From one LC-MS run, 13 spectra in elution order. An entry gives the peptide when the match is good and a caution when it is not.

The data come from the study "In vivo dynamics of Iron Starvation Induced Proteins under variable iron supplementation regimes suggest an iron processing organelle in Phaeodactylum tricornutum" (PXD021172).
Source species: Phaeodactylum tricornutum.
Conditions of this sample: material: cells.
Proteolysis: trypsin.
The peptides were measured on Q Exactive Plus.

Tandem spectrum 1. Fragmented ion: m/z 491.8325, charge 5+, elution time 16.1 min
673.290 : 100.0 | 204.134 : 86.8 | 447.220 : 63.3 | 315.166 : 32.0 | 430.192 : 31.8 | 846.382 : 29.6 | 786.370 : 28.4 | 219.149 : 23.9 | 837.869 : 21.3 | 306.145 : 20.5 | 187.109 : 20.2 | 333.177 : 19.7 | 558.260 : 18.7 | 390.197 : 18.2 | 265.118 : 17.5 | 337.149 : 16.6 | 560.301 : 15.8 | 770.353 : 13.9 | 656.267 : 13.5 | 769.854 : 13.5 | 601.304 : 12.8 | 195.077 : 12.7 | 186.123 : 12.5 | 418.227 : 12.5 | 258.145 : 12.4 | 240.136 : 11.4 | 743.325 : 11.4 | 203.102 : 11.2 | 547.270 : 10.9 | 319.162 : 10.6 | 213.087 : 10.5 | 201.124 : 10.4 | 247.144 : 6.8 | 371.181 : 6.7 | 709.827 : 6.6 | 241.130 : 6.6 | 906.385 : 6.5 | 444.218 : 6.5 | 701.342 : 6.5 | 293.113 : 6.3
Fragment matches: none made
Suggested sequence: unknown

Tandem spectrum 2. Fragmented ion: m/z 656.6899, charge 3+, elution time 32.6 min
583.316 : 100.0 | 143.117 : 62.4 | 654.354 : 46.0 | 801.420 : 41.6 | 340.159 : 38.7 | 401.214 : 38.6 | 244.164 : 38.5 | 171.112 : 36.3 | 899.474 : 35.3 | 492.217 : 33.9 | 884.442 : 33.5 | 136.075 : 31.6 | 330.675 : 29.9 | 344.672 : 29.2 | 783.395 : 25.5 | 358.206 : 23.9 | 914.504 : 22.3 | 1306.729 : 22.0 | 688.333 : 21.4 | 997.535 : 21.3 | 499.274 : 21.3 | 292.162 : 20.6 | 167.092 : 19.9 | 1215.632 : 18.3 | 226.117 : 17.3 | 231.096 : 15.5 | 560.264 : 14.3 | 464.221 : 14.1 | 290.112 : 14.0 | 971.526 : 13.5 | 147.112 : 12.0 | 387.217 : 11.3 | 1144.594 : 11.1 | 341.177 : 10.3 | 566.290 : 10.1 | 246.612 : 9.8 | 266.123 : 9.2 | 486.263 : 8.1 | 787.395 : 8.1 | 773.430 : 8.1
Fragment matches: 147.112 is y1 +K; 244.164 is y2 +P; 358.206 is y3 +N; 486.263 is y4 +Q; 583.316 is y5 +P; 292.162 is y5^2+; 654.354 is y6 +A; 783.395 is y7 +E; 884.442 is y8 +T; 1306.729 is y12; 899.474 is y16^2+; 171.112 is b2 +VA; 971.526 is b9; 341.177 is y3-NH3; 566.290 is y5-NH3; 143.117 is a2; 226.117 is int. PQ; 231.096 is int. TE; 266.123 is int. AH(+57.02); 340.159 is int. PQN; 492.217 is int. PEAH(+57.02); 688.333 is int. PEAH(+57.02)PV
Suggested sequence: VAPEAH(+57.02)PVLLTEAPQNPK
Assignment confidence: 25%
Runners-up: VAPE(+57.02)AHPVLLTEAPQNPK, probability 15%
Positional isomers that this scan does not fully resolve.

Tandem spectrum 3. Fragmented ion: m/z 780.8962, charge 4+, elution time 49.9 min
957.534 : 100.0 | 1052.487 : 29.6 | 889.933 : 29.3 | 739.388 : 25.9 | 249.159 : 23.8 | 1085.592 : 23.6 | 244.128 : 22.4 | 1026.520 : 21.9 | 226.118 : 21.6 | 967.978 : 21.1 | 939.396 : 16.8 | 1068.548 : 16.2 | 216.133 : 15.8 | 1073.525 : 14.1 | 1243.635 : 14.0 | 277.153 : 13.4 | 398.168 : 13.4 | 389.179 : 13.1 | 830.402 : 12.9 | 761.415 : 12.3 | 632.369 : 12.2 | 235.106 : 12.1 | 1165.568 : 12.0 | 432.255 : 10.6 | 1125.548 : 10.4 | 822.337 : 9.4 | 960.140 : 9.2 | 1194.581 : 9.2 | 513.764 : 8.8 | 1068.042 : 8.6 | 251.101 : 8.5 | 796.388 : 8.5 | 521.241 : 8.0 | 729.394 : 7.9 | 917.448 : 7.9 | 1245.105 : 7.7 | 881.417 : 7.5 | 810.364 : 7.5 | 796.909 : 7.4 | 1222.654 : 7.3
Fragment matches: 432.255 is y4; 632.369 is y6 +TV; 761.415 is y7 +E; 957.534 is y9 +PV; 1085.592 is y10 +Q; 1222.654 is y11 +H; 739.388 is y14^2+ +GPT; 796.909 is y15^2+ +D; 889.933 is y17^2+ +GE; 967.978 is y19^2+ +GV; 1068.042 is y21^2+ +SI; 1125.548 is y22^2+ +D; 796.388 is y23^3+ +H; 244.128 is b2 +(+57.02)-VS; 1073.525 is b9; 1243.635 is b11 +IG; 1245.105 is b23^2+; 830.402 is b23^3+; 881.417 is y17-NH3^2+; 226.118 is b2-H2O; 389.179 is b3-H2O; 216.133 is a2; 249.159 is int. YI-CO; 251.101 is int. SY; 277.153 is int. YI; 1068.548 is y21^2+ iso1
Suggested sequence: (+57.02)-VSYILTHDSIGVGEDGPTHQPVETVSGLR
Assignment confidence: 65%

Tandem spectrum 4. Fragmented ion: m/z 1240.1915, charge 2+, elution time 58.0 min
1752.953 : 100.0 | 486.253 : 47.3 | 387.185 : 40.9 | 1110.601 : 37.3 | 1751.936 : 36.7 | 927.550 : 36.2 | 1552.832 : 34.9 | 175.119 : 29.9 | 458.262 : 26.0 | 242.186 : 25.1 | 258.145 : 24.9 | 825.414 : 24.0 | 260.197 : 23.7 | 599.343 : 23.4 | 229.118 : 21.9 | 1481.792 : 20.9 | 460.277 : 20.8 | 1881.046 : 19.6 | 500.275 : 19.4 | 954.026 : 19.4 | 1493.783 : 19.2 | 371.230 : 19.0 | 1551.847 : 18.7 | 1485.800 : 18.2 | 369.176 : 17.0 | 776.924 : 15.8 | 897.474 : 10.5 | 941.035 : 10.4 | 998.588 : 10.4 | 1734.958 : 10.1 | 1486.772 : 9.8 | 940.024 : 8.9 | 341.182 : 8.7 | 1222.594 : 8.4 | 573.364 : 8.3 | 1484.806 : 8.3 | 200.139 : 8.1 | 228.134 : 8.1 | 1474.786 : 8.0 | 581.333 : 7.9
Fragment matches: 260.197 is y2 +IK; 460.277 is y4 +AE; 573.364 is y5 +I; 927.550 is y9; 998.588 is y10 +A; 1484.806 is y14; 1751.936 is y17 +PGI; 229.118 is b2 +VE; 387.185 is b4 +TG; 486.253 is b5 +V; 599.343 is b6 +I; 1551.847 is b15; 242.186 is y2-H2O; 371.230 is y3-H2O; 1734.958 is y17-NH3; 369.176 is b4-H2O; 581.333 is b6-H2O; 458.262 is a5; 258.145 is int. TGV; 1485.800 is y14 iso1; 1752.953 is y17 iso1
Suggested sequence: VETGVIKPGIHAMFAPSGIIAEIK selected as M+1
Assignment confidence: 90%
Modifications: none
Monoisotopic mass: 2477.3716 Da
From protein: Elongation factor 1 alpha (Q5EUA2)

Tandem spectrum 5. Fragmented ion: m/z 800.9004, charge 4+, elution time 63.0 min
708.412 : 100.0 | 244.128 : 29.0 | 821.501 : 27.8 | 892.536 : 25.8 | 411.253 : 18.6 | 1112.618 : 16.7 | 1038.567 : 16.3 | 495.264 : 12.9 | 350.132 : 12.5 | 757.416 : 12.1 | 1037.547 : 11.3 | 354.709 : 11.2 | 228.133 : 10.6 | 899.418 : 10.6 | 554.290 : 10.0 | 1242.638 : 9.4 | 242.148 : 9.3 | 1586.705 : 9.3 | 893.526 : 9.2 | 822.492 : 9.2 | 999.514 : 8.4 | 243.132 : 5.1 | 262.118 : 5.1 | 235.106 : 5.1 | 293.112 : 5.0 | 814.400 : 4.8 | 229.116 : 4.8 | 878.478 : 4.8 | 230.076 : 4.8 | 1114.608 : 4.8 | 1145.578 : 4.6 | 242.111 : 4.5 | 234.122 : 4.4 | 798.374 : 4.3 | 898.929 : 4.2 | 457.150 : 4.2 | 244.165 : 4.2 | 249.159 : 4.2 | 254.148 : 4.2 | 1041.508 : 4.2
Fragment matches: 708.412 is y6; 354.709 is y6^2+; 821.501 is y7 +L; 411.253 is y7^2+; 892.536 is y8 +A; 1112.618 is y10 +GY; 1586.705 is b16; 898.929 is b18^2+ +PI; 1038.567 is y9-NH3; 242.111 is b3-H2O; 229.116 is int. LD; 230.076 is int. GDG; 235.106 is int. YA; 244.128 is int. GVS; 293.112 is int. YE; 350.132 is int. YEG
Suggested sequence: TTGC(+57.02)VLDSGDGVSHTVPIYEGYALPH(+15.99)AVIR
Assignment confidence: 30%
Runners-up: TTGC(+57.02)VLDSGDGVSHTVPIYEGYALP(+15.99)HAVIR, probability 5%
Positional isomers that this scan does not fully resolve.

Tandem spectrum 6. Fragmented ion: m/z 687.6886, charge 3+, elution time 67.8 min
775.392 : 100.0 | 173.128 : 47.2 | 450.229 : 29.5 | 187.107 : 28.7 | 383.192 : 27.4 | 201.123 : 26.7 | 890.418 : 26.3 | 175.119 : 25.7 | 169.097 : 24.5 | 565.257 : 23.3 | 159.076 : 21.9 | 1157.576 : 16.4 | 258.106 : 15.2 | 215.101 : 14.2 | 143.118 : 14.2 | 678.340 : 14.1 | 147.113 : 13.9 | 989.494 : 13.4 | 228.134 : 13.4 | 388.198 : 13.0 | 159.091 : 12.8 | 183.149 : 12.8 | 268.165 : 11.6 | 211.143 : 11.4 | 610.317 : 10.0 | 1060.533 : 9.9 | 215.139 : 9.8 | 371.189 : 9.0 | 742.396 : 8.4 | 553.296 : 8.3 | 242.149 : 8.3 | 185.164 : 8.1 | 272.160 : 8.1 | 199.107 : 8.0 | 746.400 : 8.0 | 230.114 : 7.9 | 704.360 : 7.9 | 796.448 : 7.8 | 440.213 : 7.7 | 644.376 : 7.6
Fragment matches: 175.119 is y1 +R; 450.229 is y4 +STS; 565.257 is y5 +D; 678.340 is y6 +L; 775.392 is y7 +P; 388.198 is y7^2+; 890.418 is y8 +D; 989.494 is y9 +V; 1060.533 is y10 +A; 1157.576 is y11 +P; 201.123 is b2 +SI; 272.160 is b3 +A; 440.213 is b4-H2O; 553.296 is b5-H2O; 610.317 is b6-H2O; 173.128 is a2; 169.097 is int. PA; 183.149 is int. PL-CO; 187.107 is int. VD-CO; 211.143 is int. PL; 215.101 is int. VD; 230.114 is int. AE(+57.02)-CO; 258.106 is int. AE(+57.02); 268.165 is int. PAV; 371.189 is int. IAE(+57.02); 383.192 is int. PAVD
Suggested sequence: SIAE(+57.02)LGIYPAVDPLDSTSR
Assignment confidence: 75%

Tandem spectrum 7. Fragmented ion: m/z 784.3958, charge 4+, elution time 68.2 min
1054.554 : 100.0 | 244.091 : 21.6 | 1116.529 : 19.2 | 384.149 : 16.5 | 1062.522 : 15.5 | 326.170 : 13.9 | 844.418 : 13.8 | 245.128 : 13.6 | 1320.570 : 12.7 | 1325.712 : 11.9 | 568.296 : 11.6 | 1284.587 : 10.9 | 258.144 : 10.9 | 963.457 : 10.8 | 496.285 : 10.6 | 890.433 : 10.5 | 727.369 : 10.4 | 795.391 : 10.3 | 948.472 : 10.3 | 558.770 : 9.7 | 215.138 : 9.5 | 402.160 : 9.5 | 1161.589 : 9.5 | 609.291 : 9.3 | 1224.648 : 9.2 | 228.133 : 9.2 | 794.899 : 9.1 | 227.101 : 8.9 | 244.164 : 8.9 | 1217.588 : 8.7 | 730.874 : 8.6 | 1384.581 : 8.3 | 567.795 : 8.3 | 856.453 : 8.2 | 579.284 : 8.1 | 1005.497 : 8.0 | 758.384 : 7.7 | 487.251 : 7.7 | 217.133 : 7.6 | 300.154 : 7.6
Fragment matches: 727.369 is y6; 890.433 is y7 +Y; 1116.529 is y9 +PE; 558.770 is y9^2+; 1217.588 is y10 +T; 609.291 is y10^2+; 579.284 is b5; 963.457 is b9; 1062.522 is b10 +V; 1161.589 is b11 +V
Suggested sequence: (+57.02)-AALEHPDATVVAVNDPFLTPEYAAYQFK
Assignment confidence: 15%
Runners-up: AALEH(+57.02)PDATVVAVNDPFLTPEYAAYQFK, probability 15%; AALE(+57.02)HPDATVVAVNDPFLTPEYAAYQFK, probability 5%
Positional isomers that this scan does not fully resolve.

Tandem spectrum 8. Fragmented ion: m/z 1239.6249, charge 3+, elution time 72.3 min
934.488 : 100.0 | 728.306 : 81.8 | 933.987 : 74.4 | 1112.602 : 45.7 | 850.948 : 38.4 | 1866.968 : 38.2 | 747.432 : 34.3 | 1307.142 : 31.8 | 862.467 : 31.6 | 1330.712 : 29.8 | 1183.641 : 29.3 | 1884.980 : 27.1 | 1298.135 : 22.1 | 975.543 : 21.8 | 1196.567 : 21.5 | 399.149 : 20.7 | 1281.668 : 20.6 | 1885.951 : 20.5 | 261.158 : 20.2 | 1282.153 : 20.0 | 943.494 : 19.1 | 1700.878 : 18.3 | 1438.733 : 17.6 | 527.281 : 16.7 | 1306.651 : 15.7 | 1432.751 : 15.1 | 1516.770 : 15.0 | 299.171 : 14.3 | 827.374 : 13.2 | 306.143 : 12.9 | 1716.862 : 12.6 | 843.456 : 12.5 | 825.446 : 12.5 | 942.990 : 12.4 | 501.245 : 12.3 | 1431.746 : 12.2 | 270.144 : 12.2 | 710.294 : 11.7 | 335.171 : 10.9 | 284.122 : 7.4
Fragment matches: 747.432 is y7; 862.467 is y8 +D; 975.543 is y9 +L; 1112.602 is y10 +H; 1183.641 is y11 +A; 1330.712 is y12 +F; 1431.746 is y13 +T; 1700.878 is y16 +PAT; 850.948 is y16^2+; 1884.980 is y18 +P(+15.99)A; 942.990 is y18^2+; 1306.651 is y25^2+; 843.456 is b9; 1866.968 is y18-H2O; 933.987 is y18-H2O^2+; 934.488 is y18-NH3^2+; 1298.135 is y25-NH3^2+; 527.281 is b6-H2O; 825.446 is b9-H2O; 270.144 is int. PAT; 284.122 is int. PAD; 299.171 is int. VQA; 399.149 is int. PADD; 943.494 is y18^2+ iso1; 1307.142 is y25^2+ iso1; 1432.751 is y13 iso1
Suggested sequence: GSITSVQAVYVPADDLTDP(+15.99)APATTFAHLDATTVLSR
Assignment confidence: 40%

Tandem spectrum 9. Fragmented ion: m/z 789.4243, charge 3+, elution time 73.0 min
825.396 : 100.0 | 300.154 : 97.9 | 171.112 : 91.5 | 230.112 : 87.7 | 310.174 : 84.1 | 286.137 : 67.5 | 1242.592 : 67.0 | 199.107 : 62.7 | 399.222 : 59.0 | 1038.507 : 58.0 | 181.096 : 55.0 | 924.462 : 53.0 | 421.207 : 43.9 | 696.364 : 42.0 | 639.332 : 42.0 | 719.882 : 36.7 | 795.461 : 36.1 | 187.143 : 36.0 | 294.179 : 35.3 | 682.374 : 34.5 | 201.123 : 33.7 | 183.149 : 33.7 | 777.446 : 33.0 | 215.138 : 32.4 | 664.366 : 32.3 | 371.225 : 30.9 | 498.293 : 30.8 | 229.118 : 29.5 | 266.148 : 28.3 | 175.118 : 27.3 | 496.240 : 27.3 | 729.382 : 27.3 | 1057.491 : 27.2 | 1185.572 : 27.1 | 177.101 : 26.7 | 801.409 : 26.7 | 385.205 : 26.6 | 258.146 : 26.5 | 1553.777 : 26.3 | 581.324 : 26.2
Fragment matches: 310.174 is y2 +YK; 496.240 is y3 +E(+57.02); 825.396 is y6 +ETV; 924.462 is y7 +V; 1038.507 is y8 +N; 1185.572 is y9 +F; 1242.592 is y10 +G; 1553.777 is y13 +PTI; 171.112 is b2 +LG; 300.154 is b3 +E; 399.222 is b4 +V; 498.293 is b5 +V; 581.324 is b6-H2O; 682.374 is b7-H2O; 795.461 is b8-H2O; 371.225 is a4; 181.096 is int. PT-H2O; 187.143 is int. TI-CO; 199.107 is int. PT; 201.123 is int. VT; 215.138 is int. TI; 229.118 is int. EV; 258.146 is int. VE(+57.02)-CO; 286.137 is int. VE(+57.02); 385.205 is int. GEVV
Suggested sequence: LGEVVTTIPTIGFNVETVE(+57.02)YK
Assignment confidence: 40%
Runners-up: LGEVVTTIPTIGFNVE(+57.02)TVEYK, probability 35%
Positional isomers that this scan does not fully resolve.

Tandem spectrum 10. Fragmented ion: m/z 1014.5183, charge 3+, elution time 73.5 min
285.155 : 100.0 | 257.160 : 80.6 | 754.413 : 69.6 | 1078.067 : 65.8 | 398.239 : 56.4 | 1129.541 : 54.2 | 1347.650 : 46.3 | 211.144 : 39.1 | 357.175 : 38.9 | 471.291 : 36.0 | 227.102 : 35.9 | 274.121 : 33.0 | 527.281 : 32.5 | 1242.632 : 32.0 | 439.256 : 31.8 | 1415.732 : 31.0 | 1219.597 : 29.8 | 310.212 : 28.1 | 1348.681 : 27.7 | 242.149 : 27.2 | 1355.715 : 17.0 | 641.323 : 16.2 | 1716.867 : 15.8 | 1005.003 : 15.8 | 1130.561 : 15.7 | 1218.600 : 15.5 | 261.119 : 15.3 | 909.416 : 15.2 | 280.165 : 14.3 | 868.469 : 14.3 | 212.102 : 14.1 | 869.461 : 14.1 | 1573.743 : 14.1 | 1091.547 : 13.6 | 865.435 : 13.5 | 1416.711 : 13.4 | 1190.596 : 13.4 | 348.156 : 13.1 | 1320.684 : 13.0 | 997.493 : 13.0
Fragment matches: 1129.541 is y11; 1242.632 is y12 +I; 1355.715 is y13 +L; 1078.067 is y20^2+; 1320.684 is y25^2+; 274.121 is b2 +IC(+57.02); 1347.650 is b12; 1573.743 is b14 +PE; 1219.597 is b22^2+; 997.493 is y10-NH3; 310.212 is int. LVP
Suggested sequence: IC(+57.02)QESGLVPIVEPEILIDGTHDLATTAK with a sodium ion in place of a proton (+21.982 Da) (unlocalised)
Assignment confidence: 40%

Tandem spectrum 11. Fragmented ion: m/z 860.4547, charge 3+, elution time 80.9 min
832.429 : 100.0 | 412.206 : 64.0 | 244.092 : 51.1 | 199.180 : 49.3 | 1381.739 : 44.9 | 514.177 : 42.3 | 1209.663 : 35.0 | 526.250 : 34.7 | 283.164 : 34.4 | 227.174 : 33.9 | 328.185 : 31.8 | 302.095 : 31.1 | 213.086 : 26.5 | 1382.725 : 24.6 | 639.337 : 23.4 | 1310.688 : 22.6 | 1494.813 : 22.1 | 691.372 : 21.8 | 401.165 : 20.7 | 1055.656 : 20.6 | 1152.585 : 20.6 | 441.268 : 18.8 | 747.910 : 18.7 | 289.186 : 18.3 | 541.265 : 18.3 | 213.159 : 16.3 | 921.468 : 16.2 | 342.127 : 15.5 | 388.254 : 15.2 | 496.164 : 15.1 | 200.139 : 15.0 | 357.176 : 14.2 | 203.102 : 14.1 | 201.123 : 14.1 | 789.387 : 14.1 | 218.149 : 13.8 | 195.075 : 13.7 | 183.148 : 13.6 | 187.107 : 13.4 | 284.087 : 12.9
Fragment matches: 218.149 is y2 +AK; 289.186 is y3 +A; 388.254 is y4 +V; 1209.663 is y12; 1381.739 is y14 +AT; 691.372 is y14^2+; 1494.813 is y15 +I; 747.910 is y15^2+; 200.139 is y2-H2O; 201.123 is y2-NH3; 213.086 is b2-H2O; 342.127 is b3-H2O; 514.177 is b4-H2O; 203.102 is a2; 328.185 is int. LDV; 357.176 is int. EVQ; 401.165 is int. D(+57.02)LD; 441.268 is int. LDVI
Suggested sequence: ETED(+57.02)LDVIIIATGSEVQHALVAAK
Assignment confidence: 35%

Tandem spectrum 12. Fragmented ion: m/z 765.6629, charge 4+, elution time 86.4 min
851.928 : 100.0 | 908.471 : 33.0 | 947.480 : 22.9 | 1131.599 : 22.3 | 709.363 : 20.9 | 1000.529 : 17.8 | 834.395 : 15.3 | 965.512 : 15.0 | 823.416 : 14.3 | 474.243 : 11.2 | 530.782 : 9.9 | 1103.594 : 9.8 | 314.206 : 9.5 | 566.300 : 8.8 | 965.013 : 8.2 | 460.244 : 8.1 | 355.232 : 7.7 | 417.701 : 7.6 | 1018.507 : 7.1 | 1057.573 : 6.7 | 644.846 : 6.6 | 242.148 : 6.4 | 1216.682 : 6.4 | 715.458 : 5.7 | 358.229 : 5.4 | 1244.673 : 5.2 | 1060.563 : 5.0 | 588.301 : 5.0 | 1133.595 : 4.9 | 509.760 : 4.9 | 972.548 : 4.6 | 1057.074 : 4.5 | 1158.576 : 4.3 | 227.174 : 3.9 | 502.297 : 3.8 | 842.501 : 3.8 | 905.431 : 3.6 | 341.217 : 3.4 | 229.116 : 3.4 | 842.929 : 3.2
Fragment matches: 715.458 is y6; 358.229 is y6^2+; 588.301 is y10^2+; 644.846 is y11^2+ +L; 709.363 is y12^2+ +E; 823.416 is y14^2+ +ID; 851.928 is y15^2+ +G; 908.471 is y16^2+ +L; 965.013 is y17^2+ +I; 1000.529 is y18^2+ +A; 1057.074 is y19^2+ +I; 834.395 is b6; 417.701 is b6^2+; 947.480 is b7 +I; 474.243 is b7^2+; 1060.563 is b8 +I; 530.782 is b8^2+; 1131.599 is b9 +A; 566.300 is b9^2+; 1244.673 is b10 +I; 1158.576 is y10-NH3; 842.929 is y15-H2O^2+; 1216.682 is a10; 227.174 is int. II; 229.116 is int. DI; 242.148 is int. LQ; 314.206 is int. LTV; 355.232 is int. AILG; 965.512 is y17^2+ iso1; 1057.573 is y19^2+ iso1
Suggested sequence: (+57.02)-YKELQDIIAILGIDELSEEDRLTVAR
Assignment confidence: 20%
Runners-up: YKE(+57.02)LQDIIAILGIDELSEEDRLTVAR, probability 10%; YKELQD(+57.02)IIAILGIDELSEEDRLTVAR, probability 10%
Positional isomers that this scan does not fully resolve.

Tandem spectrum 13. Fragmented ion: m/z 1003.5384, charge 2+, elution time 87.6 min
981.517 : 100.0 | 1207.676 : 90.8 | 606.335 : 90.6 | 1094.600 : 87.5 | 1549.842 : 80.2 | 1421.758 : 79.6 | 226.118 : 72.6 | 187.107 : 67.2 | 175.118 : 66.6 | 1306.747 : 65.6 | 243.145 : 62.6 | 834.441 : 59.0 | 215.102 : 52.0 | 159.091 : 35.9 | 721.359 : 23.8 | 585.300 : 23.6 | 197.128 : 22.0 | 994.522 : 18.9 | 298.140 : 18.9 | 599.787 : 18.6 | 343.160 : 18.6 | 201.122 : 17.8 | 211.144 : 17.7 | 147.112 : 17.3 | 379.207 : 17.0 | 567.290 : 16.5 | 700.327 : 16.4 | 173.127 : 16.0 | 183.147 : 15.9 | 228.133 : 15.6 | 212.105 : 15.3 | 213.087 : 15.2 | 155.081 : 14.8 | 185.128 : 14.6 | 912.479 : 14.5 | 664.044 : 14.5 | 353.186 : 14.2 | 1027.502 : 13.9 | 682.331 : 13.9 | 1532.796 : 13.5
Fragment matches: none made
Suggested sequence: no confident match